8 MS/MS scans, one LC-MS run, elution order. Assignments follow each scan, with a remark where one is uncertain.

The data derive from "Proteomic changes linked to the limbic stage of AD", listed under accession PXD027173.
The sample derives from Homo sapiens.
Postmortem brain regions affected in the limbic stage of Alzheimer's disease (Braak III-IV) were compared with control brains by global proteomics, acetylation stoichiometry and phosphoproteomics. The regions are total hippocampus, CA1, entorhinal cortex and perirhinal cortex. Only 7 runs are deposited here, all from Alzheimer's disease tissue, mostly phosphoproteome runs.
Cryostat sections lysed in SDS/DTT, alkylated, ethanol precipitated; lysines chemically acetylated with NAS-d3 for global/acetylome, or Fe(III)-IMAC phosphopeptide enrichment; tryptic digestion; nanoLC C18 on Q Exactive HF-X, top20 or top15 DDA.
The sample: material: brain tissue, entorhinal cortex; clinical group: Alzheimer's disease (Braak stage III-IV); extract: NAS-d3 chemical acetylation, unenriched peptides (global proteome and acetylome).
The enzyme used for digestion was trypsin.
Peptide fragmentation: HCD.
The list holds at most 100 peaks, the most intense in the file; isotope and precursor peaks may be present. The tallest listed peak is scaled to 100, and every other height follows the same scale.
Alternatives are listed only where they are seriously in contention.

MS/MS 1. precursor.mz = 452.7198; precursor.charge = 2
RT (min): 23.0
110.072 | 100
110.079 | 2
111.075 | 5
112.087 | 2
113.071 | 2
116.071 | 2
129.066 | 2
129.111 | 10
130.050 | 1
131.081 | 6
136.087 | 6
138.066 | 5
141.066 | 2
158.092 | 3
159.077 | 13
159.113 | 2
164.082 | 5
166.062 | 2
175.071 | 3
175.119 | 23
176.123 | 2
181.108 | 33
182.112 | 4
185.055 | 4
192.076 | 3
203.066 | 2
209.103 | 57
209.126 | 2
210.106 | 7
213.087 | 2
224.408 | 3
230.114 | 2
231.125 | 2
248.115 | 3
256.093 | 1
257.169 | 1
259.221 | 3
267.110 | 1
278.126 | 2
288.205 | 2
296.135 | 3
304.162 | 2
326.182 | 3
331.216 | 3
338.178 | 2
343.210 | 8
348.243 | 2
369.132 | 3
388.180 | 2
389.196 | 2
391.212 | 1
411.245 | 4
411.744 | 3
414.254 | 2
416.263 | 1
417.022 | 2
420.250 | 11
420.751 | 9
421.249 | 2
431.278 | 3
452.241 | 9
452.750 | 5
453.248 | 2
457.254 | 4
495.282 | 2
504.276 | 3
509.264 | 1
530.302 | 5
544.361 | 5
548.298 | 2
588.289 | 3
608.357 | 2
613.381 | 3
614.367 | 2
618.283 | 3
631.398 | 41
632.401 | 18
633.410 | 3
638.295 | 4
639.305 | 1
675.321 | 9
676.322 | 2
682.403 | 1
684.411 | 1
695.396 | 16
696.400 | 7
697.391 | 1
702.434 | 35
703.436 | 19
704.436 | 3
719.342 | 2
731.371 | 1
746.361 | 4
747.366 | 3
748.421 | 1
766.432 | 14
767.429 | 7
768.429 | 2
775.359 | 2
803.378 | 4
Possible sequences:
1) TGASMNPAR (0.90)
Mods: none; Matched intensity: 14%; Protein match: Aquaporin-4 (AQP4, P55087); Specificity: one end was not made by the enzyme; Stretches of unproven order: P7-A8
Fragment annotation: y1 at 175.119, y3 at 343.210, y4 at 457.254, y5 at 588.289, y6 at 675.321, y7 at 746.361, y8 at 803.378, b2 at 159.077, b3 at 230.114, y1-NH3 at 158.092, y3-NH3 at 326.182, b2-H2O at 141.066, a2 at 131.081, imm(R-NH3) at 112.087, y1 13C at 176.123, y6 13C at 676.322, y7 13C at 747.366

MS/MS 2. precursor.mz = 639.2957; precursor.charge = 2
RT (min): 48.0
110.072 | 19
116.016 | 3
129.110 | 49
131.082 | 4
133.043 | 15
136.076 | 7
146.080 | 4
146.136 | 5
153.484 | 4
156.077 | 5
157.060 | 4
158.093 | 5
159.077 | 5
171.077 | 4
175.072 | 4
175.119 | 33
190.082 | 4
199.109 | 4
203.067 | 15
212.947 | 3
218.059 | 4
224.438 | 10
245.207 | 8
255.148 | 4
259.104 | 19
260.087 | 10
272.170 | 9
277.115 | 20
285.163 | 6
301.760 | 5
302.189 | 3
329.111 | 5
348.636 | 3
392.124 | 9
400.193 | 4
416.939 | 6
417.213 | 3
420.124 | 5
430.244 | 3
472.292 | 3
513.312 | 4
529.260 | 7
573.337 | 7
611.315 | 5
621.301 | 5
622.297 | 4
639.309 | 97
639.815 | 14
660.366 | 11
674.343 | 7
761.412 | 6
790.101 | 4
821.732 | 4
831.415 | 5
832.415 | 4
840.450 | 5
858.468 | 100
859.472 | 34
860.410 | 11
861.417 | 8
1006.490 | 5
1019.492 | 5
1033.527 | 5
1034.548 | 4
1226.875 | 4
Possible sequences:
1) SDGC[Carbamidomethyl]PTSTSLPR (0.99)
Mods: carbamidomethylation on C4; Matched intensity: 41%; Protein match: SH2 domain-containing protein 3C (SH2D3C, Q8N5H7); Stretches of unproven order: S1-D2, S9-L10
Fragment annotation: y1 at 175.119, y2 at 272.170, y4 at 472.292, y5 at 573.337, y6 at 660.366, y7 at 761.412, y8 at 858.468, b2 at 203.067, b3 at 260.087, b4 at 420.124, y1-NH3 at 158.093, y2-NH3 at 255.148, y8-H2O at 840.450, y10-H2O++ at 529.260, a2 at 175.072, a4 at 392.124, internal PT at 199.109, internal GC[Carbamidomethyl] at 218.059, imm(C(cam)) at 133.043, y8 13C at 859.472

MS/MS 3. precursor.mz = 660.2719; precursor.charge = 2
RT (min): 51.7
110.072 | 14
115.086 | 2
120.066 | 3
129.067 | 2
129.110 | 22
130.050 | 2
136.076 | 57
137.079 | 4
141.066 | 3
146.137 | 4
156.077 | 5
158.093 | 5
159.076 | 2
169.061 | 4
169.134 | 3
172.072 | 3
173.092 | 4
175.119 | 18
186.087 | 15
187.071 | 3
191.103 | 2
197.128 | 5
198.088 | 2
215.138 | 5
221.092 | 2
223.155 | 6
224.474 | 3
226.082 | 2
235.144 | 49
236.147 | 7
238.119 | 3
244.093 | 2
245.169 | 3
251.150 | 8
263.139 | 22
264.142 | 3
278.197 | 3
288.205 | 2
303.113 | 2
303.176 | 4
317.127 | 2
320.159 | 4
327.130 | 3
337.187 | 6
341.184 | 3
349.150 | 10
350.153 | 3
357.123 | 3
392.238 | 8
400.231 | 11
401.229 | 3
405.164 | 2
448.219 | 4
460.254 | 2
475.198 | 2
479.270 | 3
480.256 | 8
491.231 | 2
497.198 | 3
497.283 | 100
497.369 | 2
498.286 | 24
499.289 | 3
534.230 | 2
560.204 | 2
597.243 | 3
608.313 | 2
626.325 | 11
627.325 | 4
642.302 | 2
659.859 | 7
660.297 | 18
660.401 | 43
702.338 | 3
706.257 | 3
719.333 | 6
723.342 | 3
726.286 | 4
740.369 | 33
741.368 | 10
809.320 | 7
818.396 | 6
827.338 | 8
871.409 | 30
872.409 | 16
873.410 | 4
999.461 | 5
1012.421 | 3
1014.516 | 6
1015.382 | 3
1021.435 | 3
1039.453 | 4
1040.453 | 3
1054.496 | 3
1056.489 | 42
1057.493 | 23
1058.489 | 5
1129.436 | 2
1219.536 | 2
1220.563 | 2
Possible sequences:
1) HLDAC[Carbamidomethyl]ETMGNAT (0.90)
Mods: carbamidomethylation on C5; Matched intensity: 8%; Specificity: one end was not made by the enzyme; Stretches of unproven order: H1-L2, D3-C5, M8-G9
Fragment annotation: y1 at 120.066, y2 at 191.103, b2 at 251.150, b5 at 597.243, b6 at 726.286, b7 at 827.338, b9 at 1015.382, b10 at 1129.436, y2-H2O at 173.092, y5-H2O at 475.198, b7-H2O at 809.320, b7-H2O++ at 405.164, a2 at 223.155, imm(H) at 110.072

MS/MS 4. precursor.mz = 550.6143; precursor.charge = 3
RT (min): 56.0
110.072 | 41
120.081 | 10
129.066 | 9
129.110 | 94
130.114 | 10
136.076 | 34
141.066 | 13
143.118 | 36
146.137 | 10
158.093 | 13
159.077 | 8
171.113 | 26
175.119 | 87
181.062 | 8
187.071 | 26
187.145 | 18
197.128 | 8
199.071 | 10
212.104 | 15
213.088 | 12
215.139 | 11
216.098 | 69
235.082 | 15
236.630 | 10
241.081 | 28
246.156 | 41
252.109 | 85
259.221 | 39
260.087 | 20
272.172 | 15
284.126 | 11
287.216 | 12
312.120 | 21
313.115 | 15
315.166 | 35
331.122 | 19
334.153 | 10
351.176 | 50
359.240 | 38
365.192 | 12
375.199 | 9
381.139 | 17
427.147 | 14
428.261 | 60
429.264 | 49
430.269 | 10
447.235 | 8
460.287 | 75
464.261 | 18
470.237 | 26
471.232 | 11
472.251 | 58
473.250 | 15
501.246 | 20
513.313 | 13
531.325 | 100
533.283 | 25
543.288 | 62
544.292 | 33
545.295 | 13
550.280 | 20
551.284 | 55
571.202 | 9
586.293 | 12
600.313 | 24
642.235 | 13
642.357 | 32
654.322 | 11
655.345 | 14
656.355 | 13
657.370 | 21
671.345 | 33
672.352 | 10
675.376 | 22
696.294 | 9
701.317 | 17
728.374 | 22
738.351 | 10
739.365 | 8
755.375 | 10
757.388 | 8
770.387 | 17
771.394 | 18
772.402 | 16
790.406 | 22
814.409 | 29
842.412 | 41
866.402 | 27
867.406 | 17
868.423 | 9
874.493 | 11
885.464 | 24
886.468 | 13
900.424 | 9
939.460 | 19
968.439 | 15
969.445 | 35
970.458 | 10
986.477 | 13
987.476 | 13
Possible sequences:
1) AVSVHEDQLQAPAER (0.99)
Mods: none; Matched intensity: 21%; Protein match: Capping protein, Arp2/3 and myosin-I linker protein 2 (CARMIL2, Q6F5E8); Stretches of unproven order: A1-V2, S3-D7, A13-E14
Fragment annotation: y1 at 175.119, y3 at 375.199, y4 at 472.251, y4++ at 236.630, y5 at 543.288, y6 at 671.345, b2 at 171.113, b7 at 738.351, b8 at 866.402, y1-NH3 at 158.093, y6-NH3 at 654.322, a2 at 143.118, imm(H) at 110.072, y5 13C at 544.292, y5 13C2 at 545.295, y6 13C at 672.352, b8 13C at 867.406

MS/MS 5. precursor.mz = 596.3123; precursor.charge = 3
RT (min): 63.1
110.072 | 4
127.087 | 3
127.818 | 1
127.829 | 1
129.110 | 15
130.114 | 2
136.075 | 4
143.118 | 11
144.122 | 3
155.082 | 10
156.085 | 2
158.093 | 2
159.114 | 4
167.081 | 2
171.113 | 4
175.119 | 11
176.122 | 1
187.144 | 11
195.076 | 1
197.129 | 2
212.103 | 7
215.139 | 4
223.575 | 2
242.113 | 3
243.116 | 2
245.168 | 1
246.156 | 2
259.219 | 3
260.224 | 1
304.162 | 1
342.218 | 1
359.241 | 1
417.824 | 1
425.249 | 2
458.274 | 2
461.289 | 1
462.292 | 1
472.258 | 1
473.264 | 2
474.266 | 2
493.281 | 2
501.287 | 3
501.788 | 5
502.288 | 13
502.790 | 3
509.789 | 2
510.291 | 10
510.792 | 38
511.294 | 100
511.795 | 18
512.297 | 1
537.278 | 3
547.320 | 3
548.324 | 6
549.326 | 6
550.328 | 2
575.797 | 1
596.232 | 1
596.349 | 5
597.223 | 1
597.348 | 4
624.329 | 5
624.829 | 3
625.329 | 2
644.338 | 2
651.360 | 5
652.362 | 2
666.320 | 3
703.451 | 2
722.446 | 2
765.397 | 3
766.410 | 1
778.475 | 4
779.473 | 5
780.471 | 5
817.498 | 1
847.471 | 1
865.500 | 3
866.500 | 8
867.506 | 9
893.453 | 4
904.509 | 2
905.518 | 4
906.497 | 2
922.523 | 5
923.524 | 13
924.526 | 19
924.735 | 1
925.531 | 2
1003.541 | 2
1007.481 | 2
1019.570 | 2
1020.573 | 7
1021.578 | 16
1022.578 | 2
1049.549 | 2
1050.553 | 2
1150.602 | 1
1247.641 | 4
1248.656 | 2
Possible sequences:
1) TLNPNPTGVQNPHIER (0.90)
Mods: none; Matched intensity: 14%; Protein match: Dual specificity mitogen-activated protein kinase kinase 4 (MAP2K4, P45985); Specificity: one end was not made by the enzyme; Stretches of unproven order: T1-L2, N3-N5, G8-V9, P12-I14
Fragment annotation: y1 at 175.119, y2 at 304.162, y5 at 651.360, y6 at 765.397, y7 at 893.453, y9 at 1049.549, y10 at 1150.602, y10++ at 575.797, y11 at 1247.641, y11++ at 624.329, b2 at 215.139, y1-NH3 at 158.093, y4-NH3 at 537.278, b2-H2O at 197.129, a2 at 187.144, imm(H) at 110.072, y1 13C at 176.122, y11++ 13C at 624.829, y11++ 13C2 at 625.329, y5 13C at 652.362, y9 13C at 1050.553

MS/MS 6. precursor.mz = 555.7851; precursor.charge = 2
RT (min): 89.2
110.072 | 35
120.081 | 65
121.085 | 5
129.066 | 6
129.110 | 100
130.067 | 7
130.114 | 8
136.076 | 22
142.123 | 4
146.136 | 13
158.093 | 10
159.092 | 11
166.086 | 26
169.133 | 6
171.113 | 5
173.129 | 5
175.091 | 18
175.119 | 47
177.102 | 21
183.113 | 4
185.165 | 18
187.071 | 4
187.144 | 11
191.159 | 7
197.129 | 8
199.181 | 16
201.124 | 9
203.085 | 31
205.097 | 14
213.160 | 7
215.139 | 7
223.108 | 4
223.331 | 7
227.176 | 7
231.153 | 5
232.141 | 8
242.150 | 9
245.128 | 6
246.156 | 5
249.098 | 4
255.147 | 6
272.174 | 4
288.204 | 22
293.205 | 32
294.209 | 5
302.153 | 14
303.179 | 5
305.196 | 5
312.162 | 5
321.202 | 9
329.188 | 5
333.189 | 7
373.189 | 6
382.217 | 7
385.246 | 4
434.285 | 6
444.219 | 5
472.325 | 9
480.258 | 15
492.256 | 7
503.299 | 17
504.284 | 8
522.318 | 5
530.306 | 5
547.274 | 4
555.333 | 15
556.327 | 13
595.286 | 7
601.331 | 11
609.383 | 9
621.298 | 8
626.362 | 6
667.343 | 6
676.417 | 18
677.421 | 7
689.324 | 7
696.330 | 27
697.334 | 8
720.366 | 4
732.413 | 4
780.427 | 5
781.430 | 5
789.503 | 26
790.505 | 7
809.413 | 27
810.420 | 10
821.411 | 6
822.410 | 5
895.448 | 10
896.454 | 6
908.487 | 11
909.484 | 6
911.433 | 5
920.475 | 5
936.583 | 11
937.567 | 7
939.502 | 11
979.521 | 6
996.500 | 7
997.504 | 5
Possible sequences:
1) MAVITDFSAR (0.99)
Mods: none; Matched intensity: 28%; Protein match: Vacuolar protein sorting-associated protein 51 homolog (VPS51, Q9UID3); Specificity: one end was not made by the enzyme; Stretches of unproven order: none
Fragment annotation: y1 at 175.119, y2 at 246.156, y3 at 333.189, y4 at 480.258, y5 at 595.286, y6 at 696.330, y7 at 809.413, y8 at 908.487, y9 at 979.521, b2 at 203.085, b3 at 302.153, y1-NH3 at 158.093, a2 at 175.091, prec-NH3++ at 547.274, internal AVIT at 385.246, imm(F) at 120.081, imm(F) 13C at 121.085, y6 13C at 697.334, y7 13C at 810.420, y8 13C at 909.484

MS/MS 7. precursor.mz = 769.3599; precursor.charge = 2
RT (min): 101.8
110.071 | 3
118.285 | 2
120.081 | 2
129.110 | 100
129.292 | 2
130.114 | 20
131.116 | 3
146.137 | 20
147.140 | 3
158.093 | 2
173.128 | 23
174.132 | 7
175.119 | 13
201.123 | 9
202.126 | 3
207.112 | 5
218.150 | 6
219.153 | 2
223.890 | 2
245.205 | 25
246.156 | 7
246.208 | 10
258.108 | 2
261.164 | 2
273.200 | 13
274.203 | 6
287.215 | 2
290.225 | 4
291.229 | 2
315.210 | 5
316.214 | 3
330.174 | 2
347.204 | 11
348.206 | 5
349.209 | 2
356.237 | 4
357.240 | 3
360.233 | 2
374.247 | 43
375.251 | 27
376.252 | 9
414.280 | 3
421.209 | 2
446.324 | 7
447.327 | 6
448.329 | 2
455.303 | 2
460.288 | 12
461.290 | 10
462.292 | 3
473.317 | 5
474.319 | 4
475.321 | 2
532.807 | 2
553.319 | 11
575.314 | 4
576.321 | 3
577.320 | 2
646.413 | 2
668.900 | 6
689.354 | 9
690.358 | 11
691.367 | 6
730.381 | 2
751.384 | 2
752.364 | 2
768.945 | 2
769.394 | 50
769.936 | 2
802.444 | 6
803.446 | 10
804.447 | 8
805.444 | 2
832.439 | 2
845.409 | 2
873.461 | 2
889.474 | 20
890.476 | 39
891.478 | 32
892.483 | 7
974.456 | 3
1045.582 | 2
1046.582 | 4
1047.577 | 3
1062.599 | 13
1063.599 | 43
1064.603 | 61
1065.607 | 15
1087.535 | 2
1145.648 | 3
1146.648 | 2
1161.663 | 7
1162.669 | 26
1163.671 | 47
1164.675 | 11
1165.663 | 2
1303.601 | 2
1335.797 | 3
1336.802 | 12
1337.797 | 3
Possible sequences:
1) SFSELEDQLNEAR (0.40)
Fragment annotation: y1 at 175.119, y2 at 246.156, y6 at 730.381, y7 at 845.409, y8 at 974.456, y9 at 1087.535, y11 at 1303.601, y1-NH3 at 158.093, a2 at 207.112, imm(F) at 120.081

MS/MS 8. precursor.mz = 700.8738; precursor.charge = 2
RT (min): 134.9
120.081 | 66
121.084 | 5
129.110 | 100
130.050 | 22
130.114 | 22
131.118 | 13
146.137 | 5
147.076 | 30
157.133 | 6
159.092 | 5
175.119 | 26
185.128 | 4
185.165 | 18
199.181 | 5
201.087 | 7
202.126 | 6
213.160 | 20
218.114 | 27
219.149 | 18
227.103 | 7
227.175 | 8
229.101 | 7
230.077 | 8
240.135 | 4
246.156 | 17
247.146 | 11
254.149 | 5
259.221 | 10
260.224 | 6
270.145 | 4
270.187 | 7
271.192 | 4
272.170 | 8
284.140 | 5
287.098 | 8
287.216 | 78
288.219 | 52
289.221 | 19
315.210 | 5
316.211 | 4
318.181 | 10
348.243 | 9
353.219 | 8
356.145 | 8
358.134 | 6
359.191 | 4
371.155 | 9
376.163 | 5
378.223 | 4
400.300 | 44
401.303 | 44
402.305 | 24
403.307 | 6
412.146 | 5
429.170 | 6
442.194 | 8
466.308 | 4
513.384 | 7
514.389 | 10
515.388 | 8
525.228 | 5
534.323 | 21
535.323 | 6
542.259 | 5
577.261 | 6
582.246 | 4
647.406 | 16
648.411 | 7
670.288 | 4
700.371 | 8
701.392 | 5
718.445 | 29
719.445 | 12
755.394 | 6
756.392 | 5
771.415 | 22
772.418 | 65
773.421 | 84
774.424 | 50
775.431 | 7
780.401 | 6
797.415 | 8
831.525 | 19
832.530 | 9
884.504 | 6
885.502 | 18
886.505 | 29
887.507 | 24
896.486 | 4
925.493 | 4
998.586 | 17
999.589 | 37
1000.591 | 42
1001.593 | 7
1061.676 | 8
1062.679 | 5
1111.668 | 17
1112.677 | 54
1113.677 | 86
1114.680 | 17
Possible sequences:
1) NDGAAILAAVSSIAQ (0.90)
Mods: none; Matched intensity: 8%; Protein match: NADH-ubiquinone oxidoreductase 75 kDa subunit, mitochondrial (NDUFS1, P28331); Specificity: one end was not made by the enzyme; Stretches of unproven order: N1-D2, L7-A9, S11-I13
Fragment annotation: y1 at 147.076, y2 at 218.114, b2 at 230.077, b3 at 287.098, b4 at 358.134, b5 at 429.170, b6 at 542.259, b9 at 797.415, b10 at 896.486, y1-NH3 at 130.050, y2-NH3 at 201.087, b5-NH3 at 412.146, b6-NH3 at 525.228